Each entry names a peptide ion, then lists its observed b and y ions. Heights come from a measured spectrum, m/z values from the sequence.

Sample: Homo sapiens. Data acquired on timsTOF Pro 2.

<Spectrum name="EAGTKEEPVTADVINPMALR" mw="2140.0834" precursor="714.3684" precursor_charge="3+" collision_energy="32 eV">
<MZ>201.0870 614.7882 557.2748 1099.5929 1028.5558 941.4575 490.2806 421.6982 471.2324 701.3763 971.0092 587.3334 521.7562 1228.5692 814.4604 745.3363 664.3224 294.1703 1554.7646 1327.6376 359.2401 616.2937 913.5288 942.4984 1200.6405</MZ>
<intensity>100 88 86 84 83 76 73 65 64 64 59 57 55 46 45 40 36 33 29 28 13 13 12 12 12</intensity>
<label>"b2" "b12^2" "b11^2" "y10" "y9" "b9" "y4" "b8^2" "b9^2" "y6" "y18^2" "y5" "b10^2" "b12" "y7" "b7" "b13^2" "y5^2" "b15" "b13" "y3" "b6" "y8" "y17^2" "y11"</label>
</Spectrum>

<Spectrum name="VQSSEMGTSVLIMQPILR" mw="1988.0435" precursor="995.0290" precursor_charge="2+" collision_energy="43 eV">
<MZ>498.3398 983.6071 757.4389 626.3984 662.2814 1006.4510 1082.6754 531.2409 288.2030 1327.7766 907.3826 402.1983 870.5229 1119.5350 1458.8171 1169.7075 1270.7551 1491.7181 1363.6595 401.2871 820.3505 719.3029 1232.6191</MZ>
<intensity>100 34 31 28 27 27 27 26 25 24 19 17 16 16 15 13 13 13 11 7 6 6 6</intensity>
<label>"y4" "y8" "y6" "y5" "b6" "b10" "y9" "b5" "y2" "y12" "b9" "b4" "y7" "b11" "y13" "y10" "y11" "b14" "b13" "y3" "b8" "b7" "b12"</label>
</Spectrum>

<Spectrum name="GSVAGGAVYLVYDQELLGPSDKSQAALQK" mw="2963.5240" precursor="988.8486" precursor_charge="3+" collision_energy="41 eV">
<MZ>1183.6156 1229.6484 244.1292 658.3882 762.3781 1325.6898 315.1663 1233.1498 1297.1791 615.3279 429.2092 856.9625 599.3148 1268.6683 586.8171 1110.5627 671.8699 974.5306 873.5153 1361.2084 996.0076 1045.5419 1172.6270 1102.0839 372.1878 500.2463 875.4622</MZ>
<intensity>100 58 57 51 50 47 46 46 45 44 40 35 30 25 24 24 23 21 19 19 19 19 19 11 10 9 9</intensity>
<label>"y21^2" "y12" "b3" "y6" "b9" "y25^2" "b4" "y22^2" "y24^2" "y12^2" "b6" "y16^2" "b8" "y23^2" "y11^2" "b22^2" "y13^2" "b11" "y8" "y26^2" "y18^2" "y19^2" "y11" "y20^2" "b5" "b7" "b10"</label>
</Spectrum>

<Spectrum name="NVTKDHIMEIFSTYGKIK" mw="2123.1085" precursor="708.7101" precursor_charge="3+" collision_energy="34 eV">
<MZ>388.2918 905.4820 932.9667 709.4243 796.4564 708.3530 404.7192 445.3133 1328.6667 558.2882 939.4717 1068.5143 534.7607 695.3471 664.8370 1181.5983 943.5247 1185.6514 956.0059 608.3766 1316.6919</MZ>
<intensity>100 81 67 56 47 43 42 38 30 26 26 24 23 23 22 21 20 19 12 10 10</intensity>
<label>"y3" "y15^2" "b16^2" "y6" "y7" "b12^2" "b7^2" "y4" "b11" "b5" "b8" "b9" "b9^2" "b6" "b11^2" "b10" "y8" "y10" "y16^2" "y5" "y11"</label>
</Spectrum>

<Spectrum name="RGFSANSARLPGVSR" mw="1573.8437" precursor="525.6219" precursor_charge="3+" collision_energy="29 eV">
<MZ>681.3679 633.3104 657.3573 471.7776 607.8336 515.2936 700.8733 448.2303 474.2439 607.8231 709.8786 720.3423 530.7859 628.3777 519.2674 564.3176 791.3795</MZ>
<intensity>100 88 87 70 65 64 61 35 31 28 27 27 25 14 13 13 13</intensity>
<label>"y13^2" "b6" "b13^2" "y9^2" "y12^2" "y5" "b14^2" "b4" "b9^2" "b12^2" "y14^2" "b7" "b10^2" "y6" "b5" "y11^2" "b8"</label>
</Spectrum>

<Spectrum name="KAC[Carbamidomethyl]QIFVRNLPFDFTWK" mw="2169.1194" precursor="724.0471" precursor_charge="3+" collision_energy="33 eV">
<MZ>581.3082 601.3126 615.8424 919.4745 1021.5195 940.4564 333.1921 434.2398 795.4165 986.0009 470.7318</MZ>
<intensity>100 92 65 58 54 36 33 29 28 28 14</intensity>
<label>"y4" "b5" "b10^2" "b15^2" "y16^2" "y7" "y2" "y3" "b13^2" "y15^2" "y7^2"</label>
</Spectrum>

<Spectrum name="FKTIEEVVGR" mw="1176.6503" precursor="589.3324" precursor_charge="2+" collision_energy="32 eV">
<MZ>688.3624 902.4942 377.2183 559.3198 276.1707 331.2088 490.3024 801.4465 748.3876</MZ>
<intensity>100 61 57 40 35 33 25 10 9</intensity>
<label>"y6" "y8" "b3" "y5" "b2" "y3" "b4" "y7" "b6"</label>
</Spectrum>

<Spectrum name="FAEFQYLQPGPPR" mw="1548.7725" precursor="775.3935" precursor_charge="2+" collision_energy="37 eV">
<MZ>523.2987 651.3573 786.3457 764.4413 1202.6317 927.5047 623.2824 426.2459 495.2238 899.4298 1055.5632 348.1554 369.2245 1027.4884</MZ>
<intensity>100 54 37 34 29 22 20 16 15 14 7 7 7 7</intensity>
<label>"y5" "y6" "b6" "y7" "y10" "y8" "b5" "y4" "b4" "b7" "y9" "b3" "y3" "b8"</label>
</Spectrum>

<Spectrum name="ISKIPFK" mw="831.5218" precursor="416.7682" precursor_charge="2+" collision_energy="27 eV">
<MZ>504.3181 719.4450 632.4130 294.1812 391.2340</MZ>
<intensity>100 98 71 62 59</intensity>
<label>"y4" "y6" "y5" "y2" "y3"</label>
</Spectrum>

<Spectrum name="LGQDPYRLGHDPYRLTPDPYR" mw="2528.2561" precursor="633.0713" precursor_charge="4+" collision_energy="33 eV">
<MZ>435.2350 639.3355 590.8091 891.4577 647.3148 765.3784 793.8892 626.8071 830.4155 696.8489 861.4465</MZ>
<intensity>100 39 31 29 12 12 12 12 7 6 6</intensity>
<label>"y3" "y10^2" "y9^2" "b15^2" "y5" "y12^2" "y13^2" "b11^2" "b7" "y11^2" "y7"</label>
</Spectrum>